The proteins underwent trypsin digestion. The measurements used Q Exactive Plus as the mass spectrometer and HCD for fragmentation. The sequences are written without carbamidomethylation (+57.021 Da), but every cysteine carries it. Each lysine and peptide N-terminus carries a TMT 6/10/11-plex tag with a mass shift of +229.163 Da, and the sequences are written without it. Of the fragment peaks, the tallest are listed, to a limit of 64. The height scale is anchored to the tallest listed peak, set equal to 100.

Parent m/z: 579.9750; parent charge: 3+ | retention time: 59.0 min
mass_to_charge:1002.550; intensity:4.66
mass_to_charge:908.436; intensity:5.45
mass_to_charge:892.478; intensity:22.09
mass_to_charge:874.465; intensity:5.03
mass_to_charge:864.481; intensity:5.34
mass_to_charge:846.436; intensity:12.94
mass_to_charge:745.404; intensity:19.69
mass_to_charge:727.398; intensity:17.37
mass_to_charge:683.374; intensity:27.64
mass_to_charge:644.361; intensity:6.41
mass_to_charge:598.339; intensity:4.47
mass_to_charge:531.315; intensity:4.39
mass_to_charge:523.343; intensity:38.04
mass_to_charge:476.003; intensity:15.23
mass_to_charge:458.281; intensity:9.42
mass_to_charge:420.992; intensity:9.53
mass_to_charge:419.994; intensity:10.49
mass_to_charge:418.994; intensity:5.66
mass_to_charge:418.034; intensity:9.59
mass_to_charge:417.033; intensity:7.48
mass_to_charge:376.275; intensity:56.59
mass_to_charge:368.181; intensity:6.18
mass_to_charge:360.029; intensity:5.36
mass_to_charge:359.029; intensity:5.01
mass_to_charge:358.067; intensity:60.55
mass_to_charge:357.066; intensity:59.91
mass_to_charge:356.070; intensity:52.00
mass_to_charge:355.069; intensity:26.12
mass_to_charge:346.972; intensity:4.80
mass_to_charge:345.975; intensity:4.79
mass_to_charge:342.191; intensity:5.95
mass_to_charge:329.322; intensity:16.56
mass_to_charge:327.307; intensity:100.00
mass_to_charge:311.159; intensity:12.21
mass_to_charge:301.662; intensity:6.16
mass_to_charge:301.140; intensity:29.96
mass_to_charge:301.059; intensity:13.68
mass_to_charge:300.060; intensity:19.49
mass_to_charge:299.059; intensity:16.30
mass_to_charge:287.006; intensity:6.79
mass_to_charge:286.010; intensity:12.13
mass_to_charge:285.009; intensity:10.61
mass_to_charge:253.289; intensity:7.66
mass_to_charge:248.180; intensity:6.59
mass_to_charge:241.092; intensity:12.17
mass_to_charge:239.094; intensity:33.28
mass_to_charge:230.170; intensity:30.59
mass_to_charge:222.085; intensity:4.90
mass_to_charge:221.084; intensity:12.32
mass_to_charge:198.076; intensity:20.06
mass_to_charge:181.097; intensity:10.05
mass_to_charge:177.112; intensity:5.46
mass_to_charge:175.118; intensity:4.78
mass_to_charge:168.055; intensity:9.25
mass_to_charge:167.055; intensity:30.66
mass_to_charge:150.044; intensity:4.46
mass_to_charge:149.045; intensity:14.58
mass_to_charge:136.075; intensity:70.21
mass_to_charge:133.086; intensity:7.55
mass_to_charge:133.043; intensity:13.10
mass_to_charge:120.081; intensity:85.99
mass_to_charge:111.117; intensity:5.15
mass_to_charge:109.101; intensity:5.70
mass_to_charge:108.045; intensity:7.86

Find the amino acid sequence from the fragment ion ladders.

In neutral form, the 3+ precursor at m/z 579.9750 has a mass of 1736.903 Da.

y fragments, read from the C-terminus, starting with one water and one proton (19.018):
y1 376.275: +357.257 = K(+229.16)
y2 523.343: +147.068 = F
y3 683.374: +160.031 = C(+57.02)
y4 846.436: +163.062 = Y
MH+ exceeds the last y ion by 891.47, corresponding to residues not identified by this step

In the b series, reading runs from the N-terminus and begins at a proton (1.007):
b2 458.281: +457.274 = a gap consistent with D + L/I, or E + V, or M + P, after taking off the terminal +229.16
b3 644.361: +186.080 = W
b4 745.404: +101.043 = T
b5 892.478: +147.074 = F

Putting the steps together: [gap 457.274]WTFYCFK. This is not a full sequence.

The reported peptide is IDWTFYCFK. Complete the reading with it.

The gap of 457.274 is (tmt)-ID, calculated 457.274.
Total: 1736.900 Da calculated, 1736.903 Da from the precursor.

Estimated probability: 0.99
Matched peaks: 120.08 is immonium F, 133.04 is immonium C(cam), 136.08 is immonium Y, 230.17 is cleaved tag, 342.19 is y3(2+), 376.28 is y1, 458.28 is b2, 523.34 is y2, 644.36 is b3, 683.37 is y3, 727.40 is b4-18, 745.40 is b4, 846.44 is y4, 864.48 is a5, 874.47 is b5-18, 892.48 is b5